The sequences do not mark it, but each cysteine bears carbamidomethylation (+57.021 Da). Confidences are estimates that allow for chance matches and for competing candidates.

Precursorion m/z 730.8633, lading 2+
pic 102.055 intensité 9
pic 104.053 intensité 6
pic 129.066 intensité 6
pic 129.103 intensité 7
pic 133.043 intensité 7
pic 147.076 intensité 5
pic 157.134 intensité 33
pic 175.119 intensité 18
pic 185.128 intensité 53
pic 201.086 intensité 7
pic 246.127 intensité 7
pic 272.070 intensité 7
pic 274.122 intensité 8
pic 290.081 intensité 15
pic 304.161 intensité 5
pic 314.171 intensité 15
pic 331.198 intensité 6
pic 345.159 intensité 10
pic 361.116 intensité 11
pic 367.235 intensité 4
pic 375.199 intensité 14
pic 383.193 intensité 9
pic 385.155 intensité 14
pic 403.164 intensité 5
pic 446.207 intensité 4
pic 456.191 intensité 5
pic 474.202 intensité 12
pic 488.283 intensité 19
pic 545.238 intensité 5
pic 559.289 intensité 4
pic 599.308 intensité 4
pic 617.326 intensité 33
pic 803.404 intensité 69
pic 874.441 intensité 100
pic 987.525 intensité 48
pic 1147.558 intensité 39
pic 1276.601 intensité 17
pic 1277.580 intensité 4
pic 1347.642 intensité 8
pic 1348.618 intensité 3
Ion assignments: y1 +R = 175.119, y2 +E = 304.161, y3 +A = 375.199, y4 +L = 488.283, y5 +E = 617.326, y6 +W = 803.404, y7 +A = 874.441, y8 +L = 987.525, y9 +C = 1147.558, y10 +E = 1276.601, y11 +A = 1347.642, b2 +LA = 185.128, b3 +E = 314.171, b4 +C = 474.202, b4-H2O = 456.191, a2 = 157.134, a4 = 446.207, AE internal = 201.086, CL-CO internal = 246.127, EC-H2O internal = 272.070, CL internal = 274.122, EC internal = 290.081, CLA internal = 345.159, AEC internal = 361.116, ECL-H2O internal = 385.155, ECL internal = 403.164, immonium E = 102.055, immonium C(cam) = 133.043
Candidates, best first:
  LAECLAWELAER, firm, 99%
Calculated monoisotopic mass: 1459.7129 Da | Explained intensity: 90% | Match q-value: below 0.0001 | Species: Nitrososphaera viennensis | Order not fixed by the main ion series: none

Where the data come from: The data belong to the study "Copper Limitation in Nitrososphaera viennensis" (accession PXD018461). Biological source: Nitrososphaera viennensis EN76. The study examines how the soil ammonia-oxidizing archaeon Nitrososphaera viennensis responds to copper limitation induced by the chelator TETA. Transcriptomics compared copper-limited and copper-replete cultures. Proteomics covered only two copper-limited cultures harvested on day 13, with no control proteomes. Conditions of this sample: strain: EN76; material: cells; treatment: copper limitation (TETA chelator); time: 13 days; extract: TRIzol protein extract. The sample was digested using trypsin. Spectra were acquired on Q Exactive Plus. Peaks come from MaxQuant's processed lists, in which most multiply charged fragments are given as 1+.